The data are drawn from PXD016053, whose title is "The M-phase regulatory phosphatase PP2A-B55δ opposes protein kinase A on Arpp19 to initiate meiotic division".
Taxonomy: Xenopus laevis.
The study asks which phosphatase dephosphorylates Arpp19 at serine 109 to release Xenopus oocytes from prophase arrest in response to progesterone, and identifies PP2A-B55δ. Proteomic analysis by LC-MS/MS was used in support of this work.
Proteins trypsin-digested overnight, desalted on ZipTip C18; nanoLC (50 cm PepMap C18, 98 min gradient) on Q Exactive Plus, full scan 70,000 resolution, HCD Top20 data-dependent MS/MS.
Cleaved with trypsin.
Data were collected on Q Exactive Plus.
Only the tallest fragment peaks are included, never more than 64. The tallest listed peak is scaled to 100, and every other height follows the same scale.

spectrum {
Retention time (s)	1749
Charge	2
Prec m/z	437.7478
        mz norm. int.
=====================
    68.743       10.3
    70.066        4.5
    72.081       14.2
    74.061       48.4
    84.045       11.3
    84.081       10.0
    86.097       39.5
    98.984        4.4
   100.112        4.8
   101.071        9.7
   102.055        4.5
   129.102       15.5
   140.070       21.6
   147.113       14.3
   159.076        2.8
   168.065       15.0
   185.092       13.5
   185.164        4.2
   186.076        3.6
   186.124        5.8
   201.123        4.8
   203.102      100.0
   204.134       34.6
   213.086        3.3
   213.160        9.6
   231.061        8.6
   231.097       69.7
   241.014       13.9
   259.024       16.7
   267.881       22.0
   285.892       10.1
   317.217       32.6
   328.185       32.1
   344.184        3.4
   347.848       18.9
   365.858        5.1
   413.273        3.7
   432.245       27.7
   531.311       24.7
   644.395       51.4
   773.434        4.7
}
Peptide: TELVDIGK, probability 0.99
Modified residues: none; Theoretical neutral mass: 873.4807 Da; Matched intensity: 74%; Bonds covered: 7 of 7; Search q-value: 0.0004
Fragment annotation:
| m/z | ion |
|---|---|
| 147.113 | y1 |
| 204.134 | y2 |
| 317.217 | y3 |
| 432.245 | y4 |
| 531.311 | y5 |
| 644.395 | y6 |
| 773.434 | y7 |
| 231.097 | b2 |
| 344.184 | b3 |
| 129.102 | y1-H2O |
| 186.124 | y2-H2O |
| 213.086 | b2-H2O |
| 74.061 | a1 |
| 203.102 | a2 |
| 185.164 | internal LV-CO |
| 213.160 | internal LV |
| 328.185 | internal LVD |
| 72.081 | immonium V |
| 84.045 | immonium E-H2O |
| 84.081 | immonium K-NH3 |
| 86.097 | immonium L/I |
| 102.055 | immonium E |